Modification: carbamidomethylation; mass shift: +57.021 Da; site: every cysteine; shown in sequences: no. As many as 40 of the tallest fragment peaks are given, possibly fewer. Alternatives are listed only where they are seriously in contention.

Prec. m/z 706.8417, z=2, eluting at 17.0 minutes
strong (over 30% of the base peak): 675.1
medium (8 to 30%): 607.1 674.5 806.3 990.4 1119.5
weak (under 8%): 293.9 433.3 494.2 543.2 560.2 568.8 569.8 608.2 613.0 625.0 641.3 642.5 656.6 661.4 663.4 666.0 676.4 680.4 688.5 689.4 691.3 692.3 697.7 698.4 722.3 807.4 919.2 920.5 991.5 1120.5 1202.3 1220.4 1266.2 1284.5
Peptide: YIREEDLAEM(ox)K, near certain, 99%
Modifications: oxidation on M10; Elemental formula: C60H97N15O22S; Precursor mass error: +2.5 ppm; Bond coverage: 5 of 10; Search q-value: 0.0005; Protein: V-type ATP synthase alpha chain (atpA, A0A2T5IRF4); Species: Trichococcus patagoniensis; Measured neutral mass: 1411.669 Da; Stretches of unproven order: Y1-E5, M10-K11
Matched peaks: 293.9 (y2); 607.1 (y5); 691.3 (b5); 806.3 (b6); 919.2 (b7); 990.4 (b8); 1119.5 (b9); 697.7 (prec-H2O 2+); 608.2 (y5 iso1); 692.3 (b5 iso1); 807.4 (b6 iso1); 991.5 (b8 iso1); 1120.5 (b9 iso1)

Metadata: This one is from Trichococcus patagoniensis. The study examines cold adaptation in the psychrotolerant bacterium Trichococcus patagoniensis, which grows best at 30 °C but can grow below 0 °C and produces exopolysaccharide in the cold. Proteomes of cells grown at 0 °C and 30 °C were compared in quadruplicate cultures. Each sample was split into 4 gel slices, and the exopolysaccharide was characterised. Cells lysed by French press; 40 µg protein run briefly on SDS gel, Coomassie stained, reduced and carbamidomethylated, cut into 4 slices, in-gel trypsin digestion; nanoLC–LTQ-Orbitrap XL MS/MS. Sample conditions: strain: DSM 18806T; material: cells; treatment: growth at 30 °C; extract: French press lysate, in-gel tryptic digest; fraction: gel slice a. The peptides result from digestion with trypsin. The data were collected using CID fragmentation. Low-resolution MS/MS; allow 0.5 m/z on fragment masses.